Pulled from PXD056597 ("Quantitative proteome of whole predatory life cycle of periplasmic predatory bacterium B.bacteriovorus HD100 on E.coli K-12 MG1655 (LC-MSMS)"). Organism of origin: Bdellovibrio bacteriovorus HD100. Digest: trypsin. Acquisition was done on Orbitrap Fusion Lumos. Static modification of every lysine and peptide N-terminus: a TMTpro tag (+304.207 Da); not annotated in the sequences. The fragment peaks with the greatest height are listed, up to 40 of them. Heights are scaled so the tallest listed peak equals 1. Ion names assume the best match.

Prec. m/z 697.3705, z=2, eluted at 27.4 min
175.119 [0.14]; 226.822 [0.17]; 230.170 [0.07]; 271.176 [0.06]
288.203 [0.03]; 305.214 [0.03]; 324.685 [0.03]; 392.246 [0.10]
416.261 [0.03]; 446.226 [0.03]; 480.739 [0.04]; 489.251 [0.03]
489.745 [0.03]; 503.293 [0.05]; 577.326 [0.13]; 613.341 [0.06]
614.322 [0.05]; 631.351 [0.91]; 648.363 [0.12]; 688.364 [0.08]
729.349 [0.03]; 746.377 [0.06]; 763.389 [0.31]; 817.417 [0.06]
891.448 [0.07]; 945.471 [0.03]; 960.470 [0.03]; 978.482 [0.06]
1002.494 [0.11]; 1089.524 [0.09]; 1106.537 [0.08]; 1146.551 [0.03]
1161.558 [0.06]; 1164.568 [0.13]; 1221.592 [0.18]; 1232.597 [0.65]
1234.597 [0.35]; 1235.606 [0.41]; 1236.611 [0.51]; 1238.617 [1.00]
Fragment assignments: 175.119 (y1+), 271.176 (y2-NH3+), 288.203 (y2+), 305.214 (tag ion), 392.246 (b1+), 416.261 (y3+), 503.293 (y4+), 577.326 (b3+), 613.341 (y5-H2O+), 614.322 (y5-NH3+), 631.351 (y5+), 648.363 (b4+), 688.364 (precursor-H2O++), 729.349 (y6-NH3+), 746.377 (y6+), 763.389 (b5+), 817.417 (y7+), 891.448 (b6+), 945.471 (y8+), 960.470 (b7-H2O+), 978.482 (b7+), 1002.494 (y9+), 1106.537 (b8+)
Best candidate: SGQADQSQIR
Chance of being right: 99%
Not ruled out: nothing close
Modifications: only the fixed ones | Precursor error: -1.3 ppm | Protein: Uncharacterized protein (Bd0523, Q6MQE7) | Residues: 42-51 | Order not fixed by the main ion series: none